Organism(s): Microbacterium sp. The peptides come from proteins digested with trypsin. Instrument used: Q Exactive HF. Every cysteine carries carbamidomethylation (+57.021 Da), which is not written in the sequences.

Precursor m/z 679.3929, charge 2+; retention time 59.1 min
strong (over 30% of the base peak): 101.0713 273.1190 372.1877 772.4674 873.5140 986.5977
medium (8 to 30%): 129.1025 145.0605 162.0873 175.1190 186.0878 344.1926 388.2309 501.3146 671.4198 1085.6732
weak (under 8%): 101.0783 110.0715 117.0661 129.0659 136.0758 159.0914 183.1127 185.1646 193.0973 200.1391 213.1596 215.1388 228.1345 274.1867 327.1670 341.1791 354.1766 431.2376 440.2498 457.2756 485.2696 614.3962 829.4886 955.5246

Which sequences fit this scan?
SGQVITTGLINVR, 99%

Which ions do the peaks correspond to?
101.0713 [imm. Q] | 117.0661 [a2] | 145.0605 [b2] | 175.1190 [y1] | 185.1646 [internal-VI-CO] | 186.0878 [internal-GQ] | 200.1391 [internal-QV-CO] | 213.1596 [internal-VI] | 215.1388 [internal-IT] | 228.1345 [internal-QV] | 273.1190 [b3] | 274.1867 [y2] | 344.1926 [a4] | 354.1766 [b4-H2O] | 372.1877 [b4] | 388.2309 [y3] | 457.2756 [a5] | 485.2696 [b5] | 501.3146 [y4] | 614.3962 [y5] | 671.4198 [y6] | 772.4674 [y7] | 873.5140 [y8] | 986.5977 [y9] | 1085.6732 [y10]

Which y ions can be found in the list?
y1, y2, y3, y4, y5, y6, y7, y8, y9 and y10.

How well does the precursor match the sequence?
Against the calculated m/z of 679.3935, the error is -0.9 ppm.